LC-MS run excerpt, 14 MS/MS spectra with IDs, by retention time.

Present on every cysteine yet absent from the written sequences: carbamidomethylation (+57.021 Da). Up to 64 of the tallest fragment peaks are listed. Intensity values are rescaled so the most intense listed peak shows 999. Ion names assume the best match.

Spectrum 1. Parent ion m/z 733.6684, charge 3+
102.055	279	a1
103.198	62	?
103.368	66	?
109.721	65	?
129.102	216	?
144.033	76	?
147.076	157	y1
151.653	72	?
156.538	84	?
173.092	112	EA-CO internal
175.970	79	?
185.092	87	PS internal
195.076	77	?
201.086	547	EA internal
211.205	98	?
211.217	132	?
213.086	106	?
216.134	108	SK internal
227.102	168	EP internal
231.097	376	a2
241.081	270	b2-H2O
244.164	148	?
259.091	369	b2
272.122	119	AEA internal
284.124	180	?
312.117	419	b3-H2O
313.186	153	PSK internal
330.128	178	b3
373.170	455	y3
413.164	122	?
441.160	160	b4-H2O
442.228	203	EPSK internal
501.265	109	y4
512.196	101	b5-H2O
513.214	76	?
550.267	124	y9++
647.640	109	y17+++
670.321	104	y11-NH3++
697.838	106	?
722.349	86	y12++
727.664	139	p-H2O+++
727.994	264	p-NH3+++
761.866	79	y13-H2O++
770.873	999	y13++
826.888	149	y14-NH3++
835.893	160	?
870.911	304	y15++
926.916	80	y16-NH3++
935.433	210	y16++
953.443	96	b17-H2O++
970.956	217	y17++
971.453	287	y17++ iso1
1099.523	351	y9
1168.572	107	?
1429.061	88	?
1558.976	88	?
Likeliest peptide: EEAEAEPSKEPEKEDKPEQ
Estimated probability: 0.99
Other contenders: none close
Molecular formula: C91H143N23O40
Mass error: -1.3 ppm
Intensity explained: 78%
Source protein: Failed axon connections homolog (LOC116292858, A0A6P8HM51)
Protein positions: 384-402
Neutral mass: 2197.983 Da

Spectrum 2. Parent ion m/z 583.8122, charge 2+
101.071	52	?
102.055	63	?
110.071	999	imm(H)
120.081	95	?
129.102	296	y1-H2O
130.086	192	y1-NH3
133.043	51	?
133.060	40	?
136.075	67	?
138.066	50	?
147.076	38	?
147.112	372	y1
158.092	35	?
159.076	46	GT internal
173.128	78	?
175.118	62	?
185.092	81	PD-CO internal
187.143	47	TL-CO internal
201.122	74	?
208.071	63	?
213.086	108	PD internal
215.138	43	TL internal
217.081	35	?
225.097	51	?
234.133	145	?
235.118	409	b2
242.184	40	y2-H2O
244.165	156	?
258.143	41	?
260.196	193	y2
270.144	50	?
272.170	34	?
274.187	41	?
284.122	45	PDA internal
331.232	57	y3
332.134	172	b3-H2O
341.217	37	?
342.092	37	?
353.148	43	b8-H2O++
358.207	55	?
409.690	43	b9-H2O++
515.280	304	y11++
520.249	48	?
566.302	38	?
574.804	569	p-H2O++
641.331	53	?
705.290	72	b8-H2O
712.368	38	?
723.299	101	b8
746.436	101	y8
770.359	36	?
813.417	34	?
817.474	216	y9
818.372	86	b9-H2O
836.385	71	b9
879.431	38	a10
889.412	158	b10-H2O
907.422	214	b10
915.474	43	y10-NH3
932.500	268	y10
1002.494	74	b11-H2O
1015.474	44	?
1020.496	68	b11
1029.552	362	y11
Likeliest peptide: HPDAGSGTLALK
Estimated probability: 0.99
Other contenders: none close
Molecular formula: C50H83N15O17
Mass error: +0.6 ppm
Intensity explained: 77%
Source protein: Aminopeptidase (LOC116295370, A0A6P8I2F1)
Protein positions: 867-878
Neutral mass: 1165.610 Da

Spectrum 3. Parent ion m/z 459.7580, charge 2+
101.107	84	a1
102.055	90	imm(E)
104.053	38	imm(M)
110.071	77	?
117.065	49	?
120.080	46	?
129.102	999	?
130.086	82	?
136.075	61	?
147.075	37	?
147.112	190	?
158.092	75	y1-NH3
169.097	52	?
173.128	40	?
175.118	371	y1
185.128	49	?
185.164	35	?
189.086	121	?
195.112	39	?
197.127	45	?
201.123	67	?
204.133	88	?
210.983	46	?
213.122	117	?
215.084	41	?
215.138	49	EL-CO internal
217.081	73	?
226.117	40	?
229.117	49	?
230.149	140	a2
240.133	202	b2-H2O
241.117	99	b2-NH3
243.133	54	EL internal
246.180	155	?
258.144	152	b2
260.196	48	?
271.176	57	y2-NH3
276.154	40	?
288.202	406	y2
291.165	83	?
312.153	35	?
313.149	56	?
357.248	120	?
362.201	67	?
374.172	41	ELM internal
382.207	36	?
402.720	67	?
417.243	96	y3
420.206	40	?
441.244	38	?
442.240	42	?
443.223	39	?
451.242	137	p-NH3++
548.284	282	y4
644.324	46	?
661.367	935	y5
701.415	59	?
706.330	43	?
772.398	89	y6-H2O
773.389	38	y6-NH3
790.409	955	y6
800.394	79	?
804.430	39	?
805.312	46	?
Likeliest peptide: KELMELR
Estimated probability: 0.99
Other contenders: none close
Molecular formula: C39H71N11O12S
Mass error: +1.1 ppm
Intensity explained: 55%
Source protein: GRIP and coiled-coil domain-containing protein 2-like (LOC116301995, A0A6P8IJG5)
Protein positions: 567-573
Neutral mass: 917.501 Da

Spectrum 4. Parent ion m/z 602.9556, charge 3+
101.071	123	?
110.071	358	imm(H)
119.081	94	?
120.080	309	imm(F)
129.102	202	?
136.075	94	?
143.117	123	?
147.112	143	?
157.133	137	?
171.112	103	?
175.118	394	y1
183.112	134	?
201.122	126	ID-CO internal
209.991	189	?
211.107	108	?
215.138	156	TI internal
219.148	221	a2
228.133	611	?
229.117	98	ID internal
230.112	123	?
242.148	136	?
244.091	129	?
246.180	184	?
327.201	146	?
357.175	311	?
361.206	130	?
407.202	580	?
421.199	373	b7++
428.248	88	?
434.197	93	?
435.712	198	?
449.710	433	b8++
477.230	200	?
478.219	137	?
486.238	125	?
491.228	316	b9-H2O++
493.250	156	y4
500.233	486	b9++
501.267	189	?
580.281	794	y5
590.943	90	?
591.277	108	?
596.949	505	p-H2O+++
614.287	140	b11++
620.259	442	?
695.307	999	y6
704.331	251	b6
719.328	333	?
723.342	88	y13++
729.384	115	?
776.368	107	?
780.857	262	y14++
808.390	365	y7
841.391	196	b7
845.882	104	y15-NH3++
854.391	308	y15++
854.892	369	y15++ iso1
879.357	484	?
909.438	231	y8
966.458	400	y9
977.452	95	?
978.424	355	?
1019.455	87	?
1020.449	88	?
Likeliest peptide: VFDREGHGTIDSGNFR
Estimated probability: 0.99
Other contenders: none close
Molecular formula: C77H115N25O26
Mass error: +0.3 ppm
Intensity explained: 54%
Source protein: Myosin-2 essential light chain-like (LOC116306524, A0A6P8J4P7)
Protein positions: 90-105
Neutral mass: 1805.845 Da

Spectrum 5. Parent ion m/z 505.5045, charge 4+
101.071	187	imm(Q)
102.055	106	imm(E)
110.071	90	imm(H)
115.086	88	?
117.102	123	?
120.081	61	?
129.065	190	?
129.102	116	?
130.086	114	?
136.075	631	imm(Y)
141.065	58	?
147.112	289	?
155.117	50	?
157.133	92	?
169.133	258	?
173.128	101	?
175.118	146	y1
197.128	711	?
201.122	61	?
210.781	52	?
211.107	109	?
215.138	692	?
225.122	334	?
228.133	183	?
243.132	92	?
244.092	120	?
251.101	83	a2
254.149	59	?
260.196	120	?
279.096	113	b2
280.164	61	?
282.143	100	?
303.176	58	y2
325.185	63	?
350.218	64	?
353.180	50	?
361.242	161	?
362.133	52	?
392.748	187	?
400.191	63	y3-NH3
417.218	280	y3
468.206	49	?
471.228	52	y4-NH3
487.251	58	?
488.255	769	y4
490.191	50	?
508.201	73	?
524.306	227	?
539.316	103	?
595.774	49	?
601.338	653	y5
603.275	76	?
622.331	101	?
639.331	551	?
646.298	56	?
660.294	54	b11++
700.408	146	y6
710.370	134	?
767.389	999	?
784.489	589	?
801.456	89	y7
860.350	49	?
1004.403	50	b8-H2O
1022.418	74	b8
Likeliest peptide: YDEAHDKYPVTVLANQR
Estimated probability: 0.99
Other contenders: none close
Molecular formula: C89H135N25O29
Mass error: +1.6 ppm
Intensity explained: 31%
Source protein: ZP domain-containing protein-like isoform X1 (LOC116301747, A0A6P8IIX6)
Protein positions: 466-482
Neutral mass: 2017.989 Da

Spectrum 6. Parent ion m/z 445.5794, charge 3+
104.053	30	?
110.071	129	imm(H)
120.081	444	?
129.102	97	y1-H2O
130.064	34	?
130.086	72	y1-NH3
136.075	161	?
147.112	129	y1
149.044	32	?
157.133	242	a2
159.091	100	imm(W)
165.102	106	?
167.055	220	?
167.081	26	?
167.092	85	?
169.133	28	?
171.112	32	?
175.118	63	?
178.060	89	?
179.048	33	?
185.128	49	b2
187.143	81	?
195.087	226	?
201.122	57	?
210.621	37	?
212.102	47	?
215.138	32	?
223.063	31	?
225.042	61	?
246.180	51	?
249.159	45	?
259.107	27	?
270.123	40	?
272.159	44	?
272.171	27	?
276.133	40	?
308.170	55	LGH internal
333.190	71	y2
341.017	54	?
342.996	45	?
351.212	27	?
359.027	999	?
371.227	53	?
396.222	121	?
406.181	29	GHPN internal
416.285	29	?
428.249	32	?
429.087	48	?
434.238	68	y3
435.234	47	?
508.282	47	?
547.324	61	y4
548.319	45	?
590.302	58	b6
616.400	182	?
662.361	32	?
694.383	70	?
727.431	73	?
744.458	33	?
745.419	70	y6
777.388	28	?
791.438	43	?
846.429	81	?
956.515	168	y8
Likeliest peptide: ALGHPNPTITWK
Estimated probability: 0.99
Other contenders: none close
Molecular formula: C62H95N17O16
Mass error: +1.6 ppm
Intensity explained: 24%
Source protein: Deleted in malignant brain tumors 1 protein-like (LOC116299620, A0A6P8IDD0)
Protein positions: 1796-1807
Neutral mass: 1333.716 Da

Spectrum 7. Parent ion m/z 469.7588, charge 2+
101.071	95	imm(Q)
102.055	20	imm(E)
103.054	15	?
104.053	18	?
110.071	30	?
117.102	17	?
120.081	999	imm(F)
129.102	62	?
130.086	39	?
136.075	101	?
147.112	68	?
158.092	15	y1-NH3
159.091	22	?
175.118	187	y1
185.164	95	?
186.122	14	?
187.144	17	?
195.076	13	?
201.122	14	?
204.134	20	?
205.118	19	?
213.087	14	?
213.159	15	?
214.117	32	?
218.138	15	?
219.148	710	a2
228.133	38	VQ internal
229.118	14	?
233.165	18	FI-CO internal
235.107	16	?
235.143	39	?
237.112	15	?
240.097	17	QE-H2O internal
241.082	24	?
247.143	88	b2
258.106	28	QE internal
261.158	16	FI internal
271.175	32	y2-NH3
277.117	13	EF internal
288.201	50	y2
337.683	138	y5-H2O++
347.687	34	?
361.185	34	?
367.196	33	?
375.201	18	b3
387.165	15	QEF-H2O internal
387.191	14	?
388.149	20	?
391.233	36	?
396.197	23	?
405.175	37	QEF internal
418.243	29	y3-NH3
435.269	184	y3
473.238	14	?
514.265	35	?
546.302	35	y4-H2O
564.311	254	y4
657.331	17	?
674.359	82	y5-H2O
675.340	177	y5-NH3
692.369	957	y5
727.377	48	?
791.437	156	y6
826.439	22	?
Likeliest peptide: FVQEFIR
Estimated probability: 0.99
Other contenders: none close
Molecular formula: C45H67N11O11
Mass error: +1.0 ppm
Intensity explained: 80%
Source protein: Adseverin-like (LOC116296709, A0A6P8I6H3)
Protein positions: 703-709
Neutral mass: 937.503 Da

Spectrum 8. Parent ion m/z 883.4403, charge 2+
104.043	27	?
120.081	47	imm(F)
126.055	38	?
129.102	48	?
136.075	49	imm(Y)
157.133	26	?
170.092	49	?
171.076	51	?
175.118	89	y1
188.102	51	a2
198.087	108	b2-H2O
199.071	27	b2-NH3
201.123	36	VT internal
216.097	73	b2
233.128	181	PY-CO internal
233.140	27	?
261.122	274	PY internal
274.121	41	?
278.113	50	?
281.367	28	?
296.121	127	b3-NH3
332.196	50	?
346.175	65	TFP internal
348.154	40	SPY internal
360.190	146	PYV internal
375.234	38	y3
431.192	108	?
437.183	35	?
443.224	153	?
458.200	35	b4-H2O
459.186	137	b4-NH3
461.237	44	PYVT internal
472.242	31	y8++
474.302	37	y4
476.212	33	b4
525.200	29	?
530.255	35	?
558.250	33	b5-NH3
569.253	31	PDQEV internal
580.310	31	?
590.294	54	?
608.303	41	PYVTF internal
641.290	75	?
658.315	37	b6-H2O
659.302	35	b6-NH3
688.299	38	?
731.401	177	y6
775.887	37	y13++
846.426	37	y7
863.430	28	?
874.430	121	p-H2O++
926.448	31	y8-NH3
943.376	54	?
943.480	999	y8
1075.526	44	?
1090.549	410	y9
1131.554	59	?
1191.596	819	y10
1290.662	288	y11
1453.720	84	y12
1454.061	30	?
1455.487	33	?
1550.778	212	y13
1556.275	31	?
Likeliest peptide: QSPYVTFPDQEVTVR
Estimated probability: 0.99
Other contenders: none close
Molecular formula: C79H120N20O26
Mass error: -1.3 ppm
Intensity explained: 80%
Source protein: Nesprin-1-like (LOC116308019, A0A6P8J3K3)
Protein positions: 3709-3723
Neutral mass: 1764.866 Da

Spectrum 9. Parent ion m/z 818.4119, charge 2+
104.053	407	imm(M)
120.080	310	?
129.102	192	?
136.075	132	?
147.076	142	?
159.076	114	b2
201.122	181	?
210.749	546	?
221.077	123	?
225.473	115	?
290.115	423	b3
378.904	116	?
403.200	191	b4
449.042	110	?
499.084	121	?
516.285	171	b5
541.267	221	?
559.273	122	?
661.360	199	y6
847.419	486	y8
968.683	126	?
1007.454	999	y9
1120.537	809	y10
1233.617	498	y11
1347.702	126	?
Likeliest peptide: TGMILLCGEITSNAR
Estimated probability: 0.99
Other contenders: none close
Molecular formula: C67H118N20O23S2
Mass error: -1.7 ppm
Intensity explained: 62%
Source protein: S-adenosylmethionine synthase (LOC116303936, A0A6P8IT70)
Protein positions: 55-69
Neutral mass: 1634.809 Da

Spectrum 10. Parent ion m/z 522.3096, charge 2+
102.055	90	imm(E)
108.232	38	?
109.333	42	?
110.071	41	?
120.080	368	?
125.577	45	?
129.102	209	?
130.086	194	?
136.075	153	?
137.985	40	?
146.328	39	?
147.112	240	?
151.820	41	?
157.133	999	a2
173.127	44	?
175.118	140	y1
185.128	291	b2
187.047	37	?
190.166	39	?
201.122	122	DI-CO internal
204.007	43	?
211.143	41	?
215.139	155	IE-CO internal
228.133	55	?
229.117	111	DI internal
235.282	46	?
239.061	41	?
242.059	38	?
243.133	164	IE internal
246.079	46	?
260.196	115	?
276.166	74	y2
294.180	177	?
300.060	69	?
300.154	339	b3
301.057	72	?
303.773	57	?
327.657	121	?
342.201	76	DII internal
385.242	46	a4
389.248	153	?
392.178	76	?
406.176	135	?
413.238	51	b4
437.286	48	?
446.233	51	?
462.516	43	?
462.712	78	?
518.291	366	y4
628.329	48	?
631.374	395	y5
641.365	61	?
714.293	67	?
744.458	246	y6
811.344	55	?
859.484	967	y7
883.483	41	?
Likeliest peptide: LADIIIETR
Estimated probability: 0.98
Other contenders: none close
Molecular formula: C46H82N12O15
Mass error: +2.3 ppm
Intensity explained: 58%
Source protein: Homeobox protein OTX-like (LOC116290663, A0A6P8HD73)
Protein positions: 48-56
Neutral mass: 1042.605 Da

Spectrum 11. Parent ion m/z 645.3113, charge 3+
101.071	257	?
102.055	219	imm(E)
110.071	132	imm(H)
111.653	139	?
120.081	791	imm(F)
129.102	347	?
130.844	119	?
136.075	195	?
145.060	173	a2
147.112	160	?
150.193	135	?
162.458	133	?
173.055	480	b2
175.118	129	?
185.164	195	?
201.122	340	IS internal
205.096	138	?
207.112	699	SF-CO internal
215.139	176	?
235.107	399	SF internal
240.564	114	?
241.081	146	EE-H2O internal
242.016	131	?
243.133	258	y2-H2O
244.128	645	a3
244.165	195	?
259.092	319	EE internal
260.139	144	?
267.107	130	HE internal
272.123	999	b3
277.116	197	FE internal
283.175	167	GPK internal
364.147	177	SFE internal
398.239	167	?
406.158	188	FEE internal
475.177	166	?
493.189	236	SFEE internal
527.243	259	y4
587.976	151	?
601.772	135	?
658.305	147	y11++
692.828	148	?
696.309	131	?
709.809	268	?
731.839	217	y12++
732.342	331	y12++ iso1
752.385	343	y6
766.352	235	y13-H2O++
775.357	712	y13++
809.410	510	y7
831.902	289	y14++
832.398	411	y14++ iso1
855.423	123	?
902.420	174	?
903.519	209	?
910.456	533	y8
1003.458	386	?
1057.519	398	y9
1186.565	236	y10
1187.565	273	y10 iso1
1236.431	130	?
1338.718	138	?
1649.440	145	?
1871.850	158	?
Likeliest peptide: DGVISFEEFTGPKHEEL
Estimated probability: 0.99
Other contenders: none close
Molecular formula: C87H128N20O30
Mass error: +0.8 ppm
Intensity explained: 68%
Source protein: peptidylprolyl isomerase (LOC116294251, A0A6P8HPY9)
Protein positions: 192-208
Neutral mass: 1932.912 Da

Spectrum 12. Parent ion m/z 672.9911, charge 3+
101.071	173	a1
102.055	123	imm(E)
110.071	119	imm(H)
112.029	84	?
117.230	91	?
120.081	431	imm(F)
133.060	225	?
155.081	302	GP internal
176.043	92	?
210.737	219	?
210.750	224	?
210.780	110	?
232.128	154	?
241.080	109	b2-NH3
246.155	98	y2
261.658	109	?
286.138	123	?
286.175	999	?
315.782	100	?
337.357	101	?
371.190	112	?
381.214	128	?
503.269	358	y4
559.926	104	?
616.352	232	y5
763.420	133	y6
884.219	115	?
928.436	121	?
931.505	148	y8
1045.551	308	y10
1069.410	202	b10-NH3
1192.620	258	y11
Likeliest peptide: QEDLDSHFGGPAFLAWAR
Estimated probability: 0.90
Other contenders: none close
Molecular formula: C92H129N25O27
Mass error: +1.2 ppm
Intensity explained: 48%
Neutral mass: 2015.951 Da

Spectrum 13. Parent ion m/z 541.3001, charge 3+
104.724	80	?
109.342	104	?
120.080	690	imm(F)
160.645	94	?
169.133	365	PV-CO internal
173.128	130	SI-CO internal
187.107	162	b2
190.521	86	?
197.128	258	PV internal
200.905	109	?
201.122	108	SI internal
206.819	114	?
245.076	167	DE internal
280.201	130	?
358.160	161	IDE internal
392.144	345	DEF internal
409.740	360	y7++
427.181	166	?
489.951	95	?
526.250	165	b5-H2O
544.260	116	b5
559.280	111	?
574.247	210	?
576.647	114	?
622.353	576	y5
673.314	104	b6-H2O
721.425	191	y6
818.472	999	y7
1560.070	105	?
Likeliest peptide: VSIDEFLPVFQSLK
Estimated probability: 0.90
Other contenders: none close
Molecular formula: C77H120N16O22
Mass error: +1.3 ppm
Intensity explained: 76%
Source protein: Myosin-2 essential light chain-like (LOC116290646, A0A6P8HLU3)
Protein positions: 64-77
Neutral mass: 1620.878 Da

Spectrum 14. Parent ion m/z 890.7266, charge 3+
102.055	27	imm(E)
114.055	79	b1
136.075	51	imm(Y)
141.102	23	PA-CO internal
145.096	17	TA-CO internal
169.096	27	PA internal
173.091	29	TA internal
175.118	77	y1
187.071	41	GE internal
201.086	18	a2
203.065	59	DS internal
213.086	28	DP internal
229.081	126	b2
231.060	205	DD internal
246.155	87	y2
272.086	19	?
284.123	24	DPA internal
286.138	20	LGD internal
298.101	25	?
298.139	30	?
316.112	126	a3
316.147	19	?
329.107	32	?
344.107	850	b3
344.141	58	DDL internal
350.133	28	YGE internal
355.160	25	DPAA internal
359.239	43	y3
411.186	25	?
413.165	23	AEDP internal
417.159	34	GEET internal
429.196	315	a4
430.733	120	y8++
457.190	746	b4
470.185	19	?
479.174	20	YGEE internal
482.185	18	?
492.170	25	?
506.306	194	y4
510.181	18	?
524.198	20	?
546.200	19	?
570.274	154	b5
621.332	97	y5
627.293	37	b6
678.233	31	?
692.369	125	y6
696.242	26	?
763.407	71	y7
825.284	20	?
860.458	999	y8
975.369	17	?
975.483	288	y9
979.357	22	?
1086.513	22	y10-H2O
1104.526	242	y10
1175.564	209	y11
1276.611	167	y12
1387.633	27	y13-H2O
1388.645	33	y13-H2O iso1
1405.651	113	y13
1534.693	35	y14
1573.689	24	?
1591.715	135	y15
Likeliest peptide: (+42.01)-ADDLLGDSSYGEETAEDPAADFLAR
Estimated probability: 0.99
Other contenders: none close
Molecular formula: C113H168N28O47
Mass error: -1.4 ppm
Intensity explained: 94%
Source protein: Clathrin light chain (LOC116291956, A0A6P8HQW3)
Protein positions: 2-26
Neutral mass: 2669.158 Da

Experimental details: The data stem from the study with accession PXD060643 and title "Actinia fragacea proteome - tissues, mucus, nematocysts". Derived from Actinia fragacea. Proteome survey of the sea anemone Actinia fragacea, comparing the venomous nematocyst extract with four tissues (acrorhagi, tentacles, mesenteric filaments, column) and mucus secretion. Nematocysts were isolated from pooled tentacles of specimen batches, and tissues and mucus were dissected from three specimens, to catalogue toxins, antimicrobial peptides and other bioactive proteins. Recorded for this sample: extract: SDT buffer protein extract, trypsin digest. Protein digestion was performed with trypsin. Data acquired on Q Exactive HF.